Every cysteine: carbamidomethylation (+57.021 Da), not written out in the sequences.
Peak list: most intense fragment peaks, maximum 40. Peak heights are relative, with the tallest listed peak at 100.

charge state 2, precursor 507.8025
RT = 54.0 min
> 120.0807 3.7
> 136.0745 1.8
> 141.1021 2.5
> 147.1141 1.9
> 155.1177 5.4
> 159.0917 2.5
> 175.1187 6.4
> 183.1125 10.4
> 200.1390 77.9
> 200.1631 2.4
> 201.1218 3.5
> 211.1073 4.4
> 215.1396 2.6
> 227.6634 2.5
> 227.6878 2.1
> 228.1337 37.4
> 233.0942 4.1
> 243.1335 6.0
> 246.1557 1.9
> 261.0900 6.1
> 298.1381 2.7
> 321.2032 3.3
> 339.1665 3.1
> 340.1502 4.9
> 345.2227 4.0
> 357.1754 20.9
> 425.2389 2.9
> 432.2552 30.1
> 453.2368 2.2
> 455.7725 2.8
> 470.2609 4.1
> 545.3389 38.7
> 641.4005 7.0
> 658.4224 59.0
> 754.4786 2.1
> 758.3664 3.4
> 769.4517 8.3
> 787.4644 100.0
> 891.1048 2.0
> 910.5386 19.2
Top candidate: NLELLSVAR
Confidence: very strong, 99%
Chemical formula: C44H79N13O14
Explained intensity: 85%
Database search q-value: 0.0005
From protein: Large ribosomal subunit protein uL18m (MRPL18, Q9H0U6)
Taxon: Homo sapiens
Observed mass: 1013.590 Da
Order not shown by the fragments: N1-L2
Ions assigned:
| m/z | ion |
|---|---|
| 787.46 | y7 |
| 200.14 | a2 |
| 658.42 | y6 |
| 545.34 | y5 |
| 228.13 | b2 |
| 432.26 | y4 |
| 357.18 | b3 |
| 183.11 | int LS-H2O |
| 641.40 | y6-NH3 |
| 175.12 | y1 |
| 243.13 | int LE |
| 340.15 | b3-NH3 |
| 211.11 | b2-NH3 |
| 470.26 | b4 |
| 345.22 | y3 |
| 201.12 | int LS |
| 321.20 | y6-NH3²⁺ |
| 339.17 | b3-H2O |
| 215.14 | int LE-CO |
| 453.24 | b4-NH3 |
| 246.16 | y2 |

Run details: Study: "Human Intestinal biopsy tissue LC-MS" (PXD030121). Sample organism: Homo sapiens. The sample: material: colon biopsy tissue; clinical group: severe ulcerative colitis; treatment: none (no infliximab history). Proteins were cut into peptides with trypsin. Instrument: Orbitrap Exploris 480 (fragmentation by HCD).